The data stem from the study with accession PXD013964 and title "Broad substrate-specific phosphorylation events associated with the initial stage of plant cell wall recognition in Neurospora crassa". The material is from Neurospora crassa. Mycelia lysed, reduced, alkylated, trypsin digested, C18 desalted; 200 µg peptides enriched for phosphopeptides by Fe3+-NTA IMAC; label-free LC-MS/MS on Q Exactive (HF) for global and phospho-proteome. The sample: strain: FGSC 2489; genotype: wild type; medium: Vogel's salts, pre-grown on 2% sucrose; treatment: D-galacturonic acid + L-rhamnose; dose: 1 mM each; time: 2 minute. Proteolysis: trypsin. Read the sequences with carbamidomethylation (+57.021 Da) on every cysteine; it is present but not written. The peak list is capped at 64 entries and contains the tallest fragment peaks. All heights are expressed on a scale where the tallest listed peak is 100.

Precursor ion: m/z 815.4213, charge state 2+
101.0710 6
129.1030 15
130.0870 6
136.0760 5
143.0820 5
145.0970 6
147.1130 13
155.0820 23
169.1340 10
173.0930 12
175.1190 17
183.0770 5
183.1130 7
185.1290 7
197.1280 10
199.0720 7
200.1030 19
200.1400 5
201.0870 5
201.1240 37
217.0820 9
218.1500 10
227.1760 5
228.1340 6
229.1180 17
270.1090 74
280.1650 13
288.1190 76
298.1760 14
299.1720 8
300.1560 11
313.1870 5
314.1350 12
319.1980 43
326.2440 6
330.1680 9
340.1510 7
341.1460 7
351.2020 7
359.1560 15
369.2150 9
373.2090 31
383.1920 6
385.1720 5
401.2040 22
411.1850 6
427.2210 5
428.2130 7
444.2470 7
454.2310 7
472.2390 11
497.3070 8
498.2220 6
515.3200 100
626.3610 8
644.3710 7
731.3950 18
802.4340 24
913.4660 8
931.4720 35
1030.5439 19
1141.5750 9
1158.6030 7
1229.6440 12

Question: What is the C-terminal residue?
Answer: Lysine (K)

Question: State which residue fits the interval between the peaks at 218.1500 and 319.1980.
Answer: They sit 101.0480 apart, and that matches threonine (T) (residue mass 101.0477).

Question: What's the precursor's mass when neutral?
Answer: The neutral mass is 1628.828 Da, from (m/z − 1.00728) × 2.

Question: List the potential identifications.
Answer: ATDIAQVEASEPVTAK (confidence 99%)

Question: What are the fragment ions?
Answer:
147.1130: y1
218.1500: y2
319.1980: y3
515.3200: y5
644.3710: y6
731.3950: y7
802.4340: y8
931.4720: y9
1030.5439: y10
1158.6030: y11
1229.6440: y12
173.0930: b2
288.1190: b3
401.2040: b4
472.2390: b5
129.1030: y1-H2O
130.0870: y1-NH3
200.1400: y2-H2O
201.1240: y2-NH3
497.3070: y5-H2O
626.3610: y6-H2O
913.4660: y9-H2O
1141.5750: y11-NH3
155.0820: b2-H2O
270.1090: b3-H2O
383.1920: b4-H2O
454.2310: b5-H2O
145.0970: a2
373.2090: a4
444.2470: a5
169.1340: internal PV-CO
183.0770: internal EA-H2O
185.1290: internal IA
197.1280: internal PV
199.0720: internal TD-H2O
200.1030: internal AQ
201.0870: internal EA
217.0820: internal TD
228.1340: internal QV
229.1180: internal DI
280.1650: internal PVT-H2O
298.1760: internal PVT
299.1720: internal AQV
300.1560: internal DIA
313.1870: internal IAQ
314.1350: internal SEP
330.1680: internal TDI
369.2150: internal PVTA
385.1720: internal ASEP
427.2210: internal EPVT
428.2130: internal DIAQ
101.0710: imm Q